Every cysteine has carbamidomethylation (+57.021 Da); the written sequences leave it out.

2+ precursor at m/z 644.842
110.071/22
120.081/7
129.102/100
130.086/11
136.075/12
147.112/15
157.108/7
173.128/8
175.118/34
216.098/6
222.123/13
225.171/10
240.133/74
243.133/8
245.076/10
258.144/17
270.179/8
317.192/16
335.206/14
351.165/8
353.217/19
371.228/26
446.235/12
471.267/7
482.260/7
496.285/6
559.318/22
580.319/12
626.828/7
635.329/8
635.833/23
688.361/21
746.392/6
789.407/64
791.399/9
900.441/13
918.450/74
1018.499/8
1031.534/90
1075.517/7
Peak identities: y1 at 175.12, y3 at 317.19, y4 at 446.24, y5 at 559.32, y6 at 688.36, y7 at 789.41, y8 at 918.45, y9 at 1031.53, y10 2+ at 580.32, b2 at 258.14, b3 at 371.23, y1-H2O at 157.11, y8-H2O at 900.44, b2-H2O at 240.13, b3-H2O at 353.22, b4-H2O at 482.26, prec-H2O 2+ at 635.83, int(LE) at 243.13
Match: EKLETELEAAR, probability 0.99
Molecular formula: C54H93N15O21
Share of listed intensity explained: 64%
Cleavages seen: 9 of 10
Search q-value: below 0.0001
From protein: Non-POU domain-containing octamer-binding protein isoform X1 (nono, A0AC58JHG1)
Organism: Danio rerio
Precursor neutral mass: 1287.669 Da
Residues whose order the peaks leave open: none

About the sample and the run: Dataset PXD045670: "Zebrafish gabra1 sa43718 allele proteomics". The sample was obtained from Danio rerio. TCA precipitation, PreOmics iST tryptic digestion, C18 nanoLC (180 min gradient), Q Exactive Plus DDA top10 positive mode, label-free spectral counts. Sample details: material: whole brain homogenate. Protein cleavage by trypsin.